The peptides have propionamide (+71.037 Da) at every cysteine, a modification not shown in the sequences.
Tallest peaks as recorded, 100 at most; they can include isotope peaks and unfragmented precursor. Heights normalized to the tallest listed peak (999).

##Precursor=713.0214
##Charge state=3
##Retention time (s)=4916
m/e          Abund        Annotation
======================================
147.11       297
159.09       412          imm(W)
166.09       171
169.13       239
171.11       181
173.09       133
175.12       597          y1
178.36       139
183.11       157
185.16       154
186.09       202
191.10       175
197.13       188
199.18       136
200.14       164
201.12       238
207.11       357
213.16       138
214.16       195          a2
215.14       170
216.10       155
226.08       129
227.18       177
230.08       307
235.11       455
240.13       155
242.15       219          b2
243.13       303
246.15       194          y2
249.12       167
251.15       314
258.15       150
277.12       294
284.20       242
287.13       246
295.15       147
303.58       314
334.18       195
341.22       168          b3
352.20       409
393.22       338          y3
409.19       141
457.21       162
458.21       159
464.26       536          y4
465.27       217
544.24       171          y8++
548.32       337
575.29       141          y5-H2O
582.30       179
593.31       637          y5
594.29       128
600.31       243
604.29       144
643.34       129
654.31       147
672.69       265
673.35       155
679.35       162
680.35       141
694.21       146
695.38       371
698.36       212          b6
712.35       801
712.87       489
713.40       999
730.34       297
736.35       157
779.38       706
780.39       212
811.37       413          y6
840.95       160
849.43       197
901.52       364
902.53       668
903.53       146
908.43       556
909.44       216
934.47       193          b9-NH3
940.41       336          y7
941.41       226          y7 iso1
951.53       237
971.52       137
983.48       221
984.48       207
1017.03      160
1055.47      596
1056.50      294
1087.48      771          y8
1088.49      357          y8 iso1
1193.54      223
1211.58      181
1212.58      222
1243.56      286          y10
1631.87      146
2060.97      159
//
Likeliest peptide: QIVWNGPVGVFEW[Dioxidation]EAFAR
Match confidence: 85%
Lower-ranked matches: another sequence or form - 15%
Precursor mass error: -0.2 ppm | Matched intensity: 25% | Residues whose order the peaks leave open: Q1-I2, W4-G6, P7-V8, G9-V10

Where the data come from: Organism(s): Bos taurus. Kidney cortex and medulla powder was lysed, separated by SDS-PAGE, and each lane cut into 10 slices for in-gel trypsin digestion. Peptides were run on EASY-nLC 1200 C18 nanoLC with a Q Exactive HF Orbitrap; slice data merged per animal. Sample details: strain: German Holstein; material: kidney cortex and medulla; medium: total mixed ration, 15% crude protein. The peptides result from digestion with trypsin. These spectra were measured on Q Exactive HF.